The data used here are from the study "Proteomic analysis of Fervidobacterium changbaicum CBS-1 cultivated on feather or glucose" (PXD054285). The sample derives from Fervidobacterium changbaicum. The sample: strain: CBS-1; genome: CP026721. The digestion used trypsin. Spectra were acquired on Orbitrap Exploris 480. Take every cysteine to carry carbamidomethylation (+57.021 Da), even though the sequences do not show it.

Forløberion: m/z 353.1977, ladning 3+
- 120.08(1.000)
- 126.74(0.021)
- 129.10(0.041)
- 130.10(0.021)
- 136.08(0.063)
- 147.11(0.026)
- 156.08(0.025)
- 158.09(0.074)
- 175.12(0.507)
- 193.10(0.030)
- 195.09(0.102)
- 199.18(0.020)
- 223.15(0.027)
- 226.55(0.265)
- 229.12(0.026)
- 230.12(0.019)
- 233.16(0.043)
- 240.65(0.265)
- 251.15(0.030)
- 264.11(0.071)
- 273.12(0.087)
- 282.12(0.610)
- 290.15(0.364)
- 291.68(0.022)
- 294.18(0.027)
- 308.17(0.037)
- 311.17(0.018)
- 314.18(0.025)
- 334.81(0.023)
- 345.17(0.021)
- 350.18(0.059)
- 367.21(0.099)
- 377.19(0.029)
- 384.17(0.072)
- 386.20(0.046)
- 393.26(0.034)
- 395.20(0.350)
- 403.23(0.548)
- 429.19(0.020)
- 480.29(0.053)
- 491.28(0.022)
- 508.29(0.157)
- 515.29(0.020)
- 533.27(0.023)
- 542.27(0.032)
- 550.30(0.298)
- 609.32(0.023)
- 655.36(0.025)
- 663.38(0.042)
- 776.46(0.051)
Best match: SGHIIFLDR, high, 99%
PTMs: none
Elemental formula: C48H76N14O13
Theoretical neutral mass: 1056.5716 Da
Intensity explained: 78%
From protein: Phosphoglucosamine mutase (glmM, A0ABX5QRN7)
Residues: 314-322
Protein's organism: Fervidobacterium changbaicum
Order taken from the database: S1-H3
Labelled peaks: 175.12 -> y1 | 290.15 -> y2 | 403.23 -> y3 | 550.30 -> y4 | 663.38 -> y5 | 776.46 -> y6 | 282.12 -> b3 | 395.20 -> b4 | 508.29 -> b5 | 655.36 -> b6 | 158.09 -> y1-NH3 | 273.12 -> y2-NH3 | 386.20 -> y3-NH3 | 533.27 -> y4-NH3 | 264.11 -> b3-H2O | 377.19 -> b4-H2O | 367.21 -> a4 | 480.29 -> a5 | 195.09 -> int. GH | 229.12 -> int. LD | 308.17 -> int. GHI | 120.08 -> F immonium